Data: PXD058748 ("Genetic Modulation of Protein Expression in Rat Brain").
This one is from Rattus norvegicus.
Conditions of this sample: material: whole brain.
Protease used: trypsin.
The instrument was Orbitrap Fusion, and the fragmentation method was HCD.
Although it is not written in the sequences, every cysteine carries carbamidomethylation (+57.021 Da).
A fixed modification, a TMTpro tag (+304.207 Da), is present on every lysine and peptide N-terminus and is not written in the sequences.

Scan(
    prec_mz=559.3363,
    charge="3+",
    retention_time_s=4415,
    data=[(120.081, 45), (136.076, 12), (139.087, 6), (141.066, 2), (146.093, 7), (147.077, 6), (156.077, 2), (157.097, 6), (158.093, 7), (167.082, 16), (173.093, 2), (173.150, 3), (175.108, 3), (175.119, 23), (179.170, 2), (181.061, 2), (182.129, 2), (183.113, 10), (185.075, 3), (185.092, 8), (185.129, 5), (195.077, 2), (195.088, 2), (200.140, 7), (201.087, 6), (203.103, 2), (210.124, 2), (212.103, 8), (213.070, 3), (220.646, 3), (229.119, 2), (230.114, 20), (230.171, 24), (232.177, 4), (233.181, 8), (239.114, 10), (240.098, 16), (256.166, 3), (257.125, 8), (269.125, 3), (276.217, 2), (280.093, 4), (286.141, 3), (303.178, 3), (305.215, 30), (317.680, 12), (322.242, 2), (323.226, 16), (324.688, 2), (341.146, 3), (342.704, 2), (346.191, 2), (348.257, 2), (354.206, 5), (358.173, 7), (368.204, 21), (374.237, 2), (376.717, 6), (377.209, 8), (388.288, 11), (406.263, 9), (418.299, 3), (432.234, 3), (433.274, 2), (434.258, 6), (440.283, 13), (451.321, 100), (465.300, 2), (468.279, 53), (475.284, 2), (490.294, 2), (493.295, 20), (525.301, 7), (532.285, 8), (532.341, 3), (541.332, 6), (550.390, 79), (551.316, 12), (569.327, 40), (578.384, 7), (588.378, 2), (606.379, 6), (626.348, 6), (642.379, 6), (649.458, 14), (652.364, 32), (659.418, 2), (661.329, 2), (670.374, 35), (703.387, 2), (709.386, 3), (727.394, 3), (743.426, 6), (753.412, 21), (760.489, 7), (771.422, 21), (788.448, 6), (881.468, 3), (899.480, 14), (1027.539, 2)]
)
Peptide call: YTTTQQVVK
Confidence: 0.99
Not ruled out: none in contention
Formula: C63[13C]14H128N14[15N]4O22 | Monoisotopic mass: 1674.9802 Da | Precursor mass error: +4.1 ppm | Backbone bonds with an ion: 8 of 8 | Protein: E3 ubiquitin-protein ligase UBR4 (Ubr4, Q2TL32)
Labelled peaks:
136.076,immonium Y
175.108,int(TT-CO)
185.092,int(TT-H2O)
203.103,int(TT)
212.103,int(TQ-H2O)
230.114,int(TQ)
257.125,int(QQ)
305.215,cleaved tag
358.173,int(TQQ)
440.283,a1
451.321,y1
468.279,b1
541.332,a2
550.390,y2
551.316,b2-H2O
569.327,b2
642.379,a3
649.458,y3
652.364,b3-H2O
670.374,b3
743.426,a4
753.412,b4-H2O
760.489,y4-NH3
771.422,b4
881.468,b5-H2O
899.480,b5
1027.539,b6